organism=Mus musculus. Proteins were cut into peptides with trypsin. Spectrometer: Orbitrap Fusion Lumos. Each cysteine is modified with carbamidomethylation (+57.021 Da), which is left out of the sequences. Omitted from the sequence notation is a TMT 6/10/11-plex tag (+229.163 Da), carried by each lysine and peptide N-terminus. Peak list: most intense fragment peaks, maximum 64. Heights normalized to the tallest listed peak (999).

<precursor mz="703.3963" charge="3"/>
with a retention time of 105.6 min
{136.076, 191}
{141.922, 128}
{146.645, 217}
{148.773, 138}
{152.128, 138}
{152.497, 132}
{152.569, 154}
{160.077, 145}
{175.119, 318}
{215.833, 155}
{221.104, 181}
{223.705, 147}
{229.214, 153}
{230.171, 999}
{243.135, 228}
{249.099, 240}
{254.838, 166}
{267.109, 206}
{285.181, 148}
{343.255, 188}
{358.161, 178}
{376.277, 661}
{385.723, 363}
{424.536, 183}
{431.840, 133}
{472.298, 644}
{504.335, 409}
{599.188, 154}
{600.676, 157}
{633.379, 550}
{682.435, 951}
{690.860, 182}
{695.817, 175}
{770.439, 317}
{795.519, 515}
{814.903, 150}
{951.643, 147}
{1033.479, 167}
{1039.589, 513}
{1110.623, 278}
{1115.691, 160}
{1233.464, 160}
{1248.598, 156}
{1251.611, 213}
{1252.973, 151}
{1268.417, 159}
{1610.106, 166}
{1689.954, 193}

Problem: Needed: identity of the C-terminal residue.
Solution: K, lysine.

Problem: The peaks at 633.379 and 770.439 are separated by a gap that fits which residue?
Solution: That is a gap of 137.060, so it matches histidine (H) (residue mass 137.059).

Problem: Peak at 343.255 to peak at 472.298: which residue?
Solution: A gap of 129.043 fits glutamate (E), residue mass 129.043.

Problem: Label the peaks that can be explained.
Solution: 230.171 [whole tag]; 243.135 [internal IE]; 249.099 [internal EH-H2O]; 267.109 [internal EH]; 343.255 [b1]; 358.161 [internal IED]; 376.277 [y1]; 385.723 [y4^2]; 472.298 [b2]; 504.335 [y2]; 633.379 [y3]; 682.435 [b4]; 770.439 [y4]; 795.519 [b5]; 1039.589 [b7]; 1110.623 [b8]

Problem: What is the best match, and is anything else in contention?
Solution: LEPIIEDAVEHEQK (confidence 99%)

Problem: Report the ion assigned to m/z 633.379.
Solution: mz=633.379; ion=y3; description=the last 3 residues (EQK), charge 1+